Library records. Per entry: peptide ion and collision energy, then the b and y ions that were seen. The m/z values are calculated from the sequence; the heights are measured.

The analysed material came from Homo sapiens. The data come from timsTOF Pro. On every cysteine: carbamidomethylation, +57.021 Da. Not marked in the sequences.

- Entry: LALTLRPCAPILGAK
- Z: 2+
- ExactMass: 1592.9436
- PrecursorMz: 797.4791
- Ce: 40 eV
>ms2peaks
275.171 10000 "y3", 298.213 5913 "b3", 388.255 5142 "y4", 399.260 1760 "b4", 501.340 4226 "y5", 598.392 6270 "y6", 668.445 5493 "b6", 669.429 5913 "y7", 925.529 3381 "b8", 926.513 6763 "y9",
996.566 3450 "b9", 1093.619 2747 "b10", 1206.703 3450 "b11", 1296.746 2113 "y12", 1319.787 775 "b12", 1376.808 1478 "b13"

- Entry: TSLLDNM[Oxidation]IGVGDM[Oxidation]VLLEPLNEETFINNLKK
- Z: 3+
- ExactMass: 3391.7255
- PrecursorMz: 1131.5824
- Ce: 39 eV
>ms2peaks
302.171 4609 "b3", 388.292 5044 "y3", 415.255 6523 "b4", 530.282 7217 "b5", 616.378 4695 "y5", 644.325 3391 "b6", 780.425 4260 "y13²⁺", 791.360 2087 "b7", 844.946 6523 "y14²⁺", 901.488 10000 "y15²⁺",
904.444 2000 "b8", 958.030 7563 "y16²⁺", 961.466 3044 "b9", 1060.534 1826 "b10", 1081.082 2261 "y18²⁺", 1106.620 2087 "y9", 1138.596 4609 "y19²⁺", 1167.106 5566 "y20²⁺", 1245.151 5654 "y22²⁺", 1375.211 4783 "y24²⁺",
1432.233 4956 "y25²⁺", 1546.288 3564 "y27²⁺"

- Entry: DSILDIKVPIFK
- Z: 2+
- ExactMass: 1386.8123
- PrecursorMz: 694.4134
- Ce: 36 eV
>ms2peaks
203.066 2349 "b2", 294.181 3047 "y2", 316.150 2720 "b3", 407.265 2815 "y3", 429.234 1418 "b4", 504.318 10000 "y4", 544.261 3953 "b5", 603.386 5327 "y5", 657.345 1953 "b6", 731.481 4487 "y6",
785.440 1256 "b7", 844.565 3047 "y7", 884.509 2070 "b8", 959.592 2930 "y8", 981.562 465 "b9", 1072.677 2395 "y9", 1094.646 1814 "b10", 1241.714 1326 "b11"

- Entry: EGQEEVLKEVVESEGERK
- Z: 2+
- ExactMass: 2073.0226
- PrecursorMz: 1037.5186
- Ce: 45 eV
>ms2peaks
444.173 4221 "b4", 489.278 5332 "y4", 573.215 10000 "b5", 672.284 5332 "b6", 705.353 5444 "y6", 785.368 4221 "b7", 834.395 6445 "y7", 913.463 6001 "b8", 933.464 1555 "y8", 1032.532 6113 "y9",
1042.505 1111 "b9", 1161.575 5332 "y10", 1289.670 4443 "y11"

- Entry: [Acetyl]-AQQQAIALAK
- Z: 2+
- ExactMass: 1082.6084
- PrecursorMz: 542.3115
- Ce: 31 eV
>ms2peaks
331.234 2681 "y3", 402.271 7114 "y4", 498.231 10000 "b4", 569.268 8042 "b5", 586.392 6802 "y6", 682.352 5981 "b6", 753.389 6699 "b7", 866.473 7319 "b8", 937.510 1134 "b9"

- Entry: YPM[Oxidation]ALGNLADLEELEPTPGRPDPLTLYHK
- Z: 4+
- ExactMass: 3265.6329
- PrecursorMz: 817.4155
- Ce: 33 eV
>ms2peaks
284.172 4905 "y2", 331.187 1698 "y5²⁺", 447.235 1226 "y3", 479.196 3301 "b4", 560.319 2878 "y4", 592.280 2358 "b5", 649.301 1368 "b6", 661.367 1085 "y5", 697.383 5190 "y12²⁺", 747.907 2029 "y13²⁺",
763.344 3584 "b7", 796.433 10000 "y14²⁺", 860.954 6416 "y15²⁺", 871.504 3159 "y7", 876.428 2546 "b8", 917.497 4292 "y16²⁺", 947.466 2217 "b9", 982.018 3584 "y17²⁺", 1046.539 3584 "y18²⁺", 1062.492 1698 "b10",
1092.536 2642 "b20²⁺", 1103.081 3396 "y19²⁺", 1160.595 3726 "y20²⁺", 1175.577 2595 "b11", 1196.113 3113 "y21²⁺", 1304.619 1792 "b12", 1433.662 1038 "b13"

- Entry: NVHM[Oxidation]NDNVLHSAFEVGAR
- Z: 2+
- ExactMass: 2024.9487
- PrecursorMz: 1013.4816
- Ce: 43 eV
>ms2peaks
727.283 10000 "b6", 749.394 3867 "y7", 973.485 3867 "y9", 1053.478 7466 "b9", 1299.680 8799 "y12"

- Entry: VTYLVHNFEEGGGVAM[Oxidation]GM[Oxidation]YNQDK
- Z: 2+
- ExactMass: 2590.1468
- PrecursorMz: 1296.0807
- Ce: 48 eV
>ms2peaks
477.271 7354 "b4", 576.339 6030 "b5", 713.398 3823 "b6", 827.441 6763 "b7", 974.509 1765 "b8", 1089.434 8237 "y9", 1103.552 6030 "b9", 1188.502 4265 "y10", 1488.609 10000 "y14"

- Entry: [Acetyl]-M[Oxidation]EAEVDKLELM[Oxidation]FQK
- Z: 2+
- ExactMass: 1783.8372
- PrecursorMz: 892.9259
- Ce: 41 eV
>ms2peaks
275.171 10000 "y2", 319.096 7163 "b2", 390.133 8657 "b3", 422.240 8506 "y3", 519.176 8657 "b4", 569.275 7612 "y4", 618.244 9106 "b5", 682.359 7461 "y5", 811.402 9702 "y6", 924.486 6118 "y7",
974.450 3730 "b8", 1052.581 6719 "y8", 1103.493 3433 "b9", 1167.608 5073 "y9", 1266.676 6416 "y10", 1395.719 2986 "y11"

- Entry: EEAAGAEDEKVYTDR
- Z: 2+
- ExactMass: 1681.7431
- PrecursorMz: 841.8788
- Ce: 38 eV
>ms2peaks
290.146 8125 "y2", 458.188 6875 "b5", 529.225 7812 "b6", 554.257 9219 "y4", 653.325 7500 "y5", 773.295 7656 "b8", 910.463 4219 "y7", 1025.490 6562 "y8", 1030.432 10000 "b10", 1154.532 5156 "y9",
1225.570 6406 "y10", 1282.591 4531 "y11"

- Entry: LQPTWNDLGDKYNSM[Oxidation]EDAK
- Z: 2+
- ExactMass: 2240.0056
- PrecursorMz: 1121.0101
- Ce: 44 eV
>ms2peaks
339.203 3333 "b3", 462.219 10000 "y4", 740.373 5674 "b6", 810.330 1892 "y7", 855.400 1081 "b7", 968.484 2072 "b8", 973.393 4055 "y8", 1101.488 3064 "y9", 1140.532 1982 "b10", 1501.647 1892 "y13"

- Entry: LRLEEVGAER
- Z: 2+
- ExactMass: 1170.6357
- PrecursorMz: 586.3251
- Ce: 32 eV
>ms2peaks
270.192 4077 "b2", 375.199 5308 "y3", 432.220 5771 "y4", 512.319 3538 "b4", 531.289 10000 "y5", 641.362 8613 "b5", 660.331 3538 "y6", 740.430 3154 "b6", 789.374 2461 "y7", 797.452 2615 "b7",
868.489 1846 "b8", 902.458 3616 "y8", 997.531 5693 "b9"

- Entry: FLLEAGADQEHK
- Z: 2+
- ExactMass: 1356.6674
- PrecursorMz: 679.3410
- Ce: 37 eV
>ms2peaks
261.160 10000 "b2", 284.172 3503 "y2", 374.244 3184 "b3", 413.214 4968 "y3", 503.286 1910 "b4", 541.273 4585 "y4", 656.300 4458 "y5", 727.337 3440 "y6", 784.358 7705 "y7", 817.409 3821 "b8",
855.396 5669 "y8", 984.438 4077 "y9", 1097.522 4778 "y10"